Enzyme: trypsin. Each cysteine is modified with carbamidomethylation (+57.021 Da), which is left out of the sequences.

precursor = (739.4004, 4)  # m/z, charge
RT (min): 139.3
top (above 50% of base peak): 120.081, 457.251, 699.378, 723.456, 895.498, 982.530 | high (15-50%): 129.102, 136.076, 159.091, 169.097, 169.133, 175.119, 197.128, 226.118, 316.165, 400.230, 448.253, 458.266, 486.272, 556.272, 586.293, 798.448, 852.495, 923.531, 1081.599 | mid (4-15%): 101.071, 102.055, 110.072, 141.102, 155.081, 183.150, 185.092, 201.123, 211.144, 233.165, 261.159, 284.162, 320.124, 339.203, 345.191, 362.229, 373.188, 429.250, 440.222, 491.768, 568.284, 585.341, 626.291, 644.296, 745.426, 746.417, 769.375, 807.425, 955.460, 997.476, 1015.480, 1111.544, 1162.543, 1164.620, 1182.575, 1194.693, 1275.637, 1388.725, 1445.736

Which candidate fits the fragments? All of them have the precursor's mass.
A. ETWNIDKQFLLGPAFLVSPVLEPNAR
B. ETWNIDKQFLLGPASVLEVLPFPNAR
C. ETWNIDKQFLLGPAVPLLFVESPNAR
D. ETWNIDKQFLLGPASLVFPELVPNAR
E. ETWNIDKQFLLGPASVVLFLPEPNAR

The peptide is ETWNIDKQFLLGPAFLVSPVLEPNAR (A). How many b and y ions does each candidate match? 18 for A, 9 for B, 9 for C, 12 for D and 10 for E.

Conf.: 99%
Annotation:
m/z 895.498: y8
m/z 120.081: immonium F
m/z 457.251: y4
m/z 699.378: y6
m/z 982.530: y9
m/z 586.293: y5
m/z 448.253: y8++
m/z 159.091: immonium W
m/z 169.133: internal PV-CO
m/z 1081.599: y10
m/z 226.118: internal GPA
m/z 798.448: y7
m/z 197.128: internal PV
m/z 316.165: internal PAF
m/z 175.119: y1
m/z 169.097: internal PA
m/z 1015.480: b8
m/z 1388.725: b11
m/z 429.250: internal PAFL
m/z 1275.637: b10
m/z 440.222: y4-NH3
m/z 1162.543: b9
m/z 155.081: internal GP
m/z 491.768: y9++
m/z 626.291: b5-H2O
m/z 1445.736: b12
m/z 185.092: internal SP
m/z 233.165: internal FL-CO
m/z 1194.693: y11
m/z 997.476: b8-H2O
m/z 644.296: b5
m/z 568.284: y5-H2O
m/z 339.203: internal LGPA
m/z 261.159: internal FL
m/z 373.188: internal GPAF
m/z 101.071: immonium Q
m/z 284.162: internal VSP
m/z 102.055: a1
m/z 807.425: b14++
m/z 746.417: y14-H2O++
m/z 141.102: internal PA-CO